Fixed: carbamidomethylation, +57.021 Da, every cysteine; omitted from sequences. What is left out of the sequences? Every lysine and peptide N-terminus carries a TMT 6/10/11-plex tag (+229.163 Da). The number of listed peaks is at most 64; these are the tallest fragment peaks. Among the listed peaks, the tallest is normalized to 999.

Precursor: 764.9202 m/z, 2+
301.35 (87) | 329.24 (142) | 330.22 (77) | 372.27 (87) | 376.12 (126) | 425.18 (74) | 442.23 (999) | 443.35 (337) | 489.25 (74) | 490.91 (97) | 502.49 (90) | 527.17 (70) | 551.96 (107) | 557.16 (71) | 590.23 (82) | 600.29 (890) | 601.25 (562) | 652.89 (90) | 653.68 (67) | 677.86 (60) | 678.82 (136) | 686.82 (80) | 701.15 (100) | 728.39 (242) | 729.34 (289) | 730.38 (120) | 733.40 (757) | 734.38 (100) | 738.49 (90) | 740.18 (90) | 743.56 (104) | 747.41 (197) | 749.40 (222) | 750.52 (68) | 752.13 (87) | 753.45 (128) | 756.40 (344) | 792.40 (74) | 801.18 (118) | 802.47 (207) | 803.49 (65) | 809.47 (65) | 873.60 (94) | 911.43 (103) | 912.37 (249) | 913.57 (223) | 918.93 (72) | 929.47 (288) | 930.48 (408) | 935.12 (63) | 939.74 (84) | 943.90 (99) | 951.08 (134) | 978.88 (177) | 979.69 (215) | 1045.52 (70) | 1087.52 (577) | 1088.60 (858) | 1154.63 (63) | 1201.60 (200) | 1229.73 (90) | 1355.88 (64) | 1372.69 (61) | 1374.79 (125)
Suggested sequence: AALDQPFDIPGR, probability 0.99
Mods: only the fixed ones; Precursor error: +0.7 ppm; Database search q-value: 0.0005; Protein match: WASH complex subunit 4 (PAPYR_618, A0ABQ8UUT7); Residues: 278-289; Taxon: Paratrimastix pyriformis; Stretches of unproven order: A1-A2, L3-D4, P6-F7, P10-R12
Fragment assignments: {"y3": 329.24, "b2": 372.27, "y4-NH3": 425.18, "y4": 442.23, "y4 iso1": 443.35, "y5": 557.16, "b4": 600.29, "b5": 728.39, "y8-H2O": 911.43, "y8": 929.47, "b8": 1087.52}

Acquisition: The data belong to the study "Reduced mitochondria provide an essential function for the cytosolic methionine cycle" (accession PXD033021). In terms of species, the sample is from Paratrimastix pyriformis. Recorded for this sample: material: cells; tmt channels: differential centrifugation subcellular fractions (LOPIT). enzyme=trypsin. The fragmentation method was CID, and the measurements were made on Orbitrap Fusion. Fragments were measured at unit resolution, so match them within 0.5 m/z.